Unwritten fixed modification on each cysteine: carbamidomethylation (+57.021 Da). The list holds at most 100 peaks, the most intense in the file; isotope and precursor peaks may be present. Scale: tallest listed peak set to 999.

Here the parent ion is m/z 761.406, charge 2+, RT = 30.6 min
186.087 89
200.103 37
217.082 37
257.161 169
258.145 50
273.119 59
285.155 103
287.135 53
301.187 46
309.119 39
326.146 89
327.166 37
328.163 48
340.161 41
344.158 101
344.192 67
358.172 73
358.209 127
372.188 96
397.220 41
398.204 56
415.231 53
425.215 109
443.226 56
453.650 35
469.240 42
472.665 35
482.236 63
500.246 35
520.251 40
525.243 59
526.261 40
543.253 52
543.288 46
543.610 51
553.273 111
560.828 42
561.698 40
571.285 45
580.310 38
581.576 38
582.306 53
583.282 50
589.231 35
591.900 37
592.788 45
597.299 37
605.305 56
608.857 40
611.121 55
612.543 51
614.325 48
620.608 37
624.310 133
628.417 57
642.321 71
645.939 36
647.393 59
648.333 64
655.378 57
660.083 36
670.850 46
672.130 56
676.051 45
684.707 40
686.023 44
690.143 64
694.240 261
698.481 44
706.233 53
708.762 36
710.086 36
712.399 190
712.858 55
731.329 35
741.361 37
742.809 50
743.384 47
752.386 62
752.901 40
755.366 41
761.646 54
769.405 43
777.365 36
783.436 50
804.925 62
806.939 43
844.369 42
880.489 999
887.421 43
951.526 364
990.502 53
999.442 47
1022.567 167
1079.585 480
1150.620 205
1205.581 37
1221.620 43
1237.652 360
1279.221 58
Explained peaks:
y3: 301.19
y4: 358.21
y7: 655.38
y8: 712.40
y9: 783.44
y10: 880.49
y11: 951.53
y12: 1022.57
y13: 1079.59
y14: 1150.62
y15: 1237.65
b3: 186.09
b4: 285.16
b5: 372.19
b6: 443.23
b7: 500.25
b8: 571.29
b9: 642.32
b16: 1221.62
b6-H2O: 425.22
b7-H2O: 482.24
b8-H2O: 553.27
b9-H2O: 624.31
a4: 257.16
a5: 344.19
a6: 415.23
a8: 543.29
a9: 614.33
int(AGA): 200.10
int(VSA): 258.15
int(SAGA): 287.14
Assignment: GAGVSAGAAPAGPSLGPGK (0.99)
Modified residues: none
Theoretical neutral mass: 1520.7947 Da
Explained intensity: 56%
Protein: CW-type Zinc Finger protein (TGME49_232370, A0A125YTJ6)
Location: 202-220
Observed mass: 1520.797 Da

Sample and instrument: The sample material stems from Toxoplasma gondii ME49. Conditions of this sample: extract: streptavidin enrichment of biotinylated proteins, in-gel tryptic digest. Protein digestion was performed with trypsin.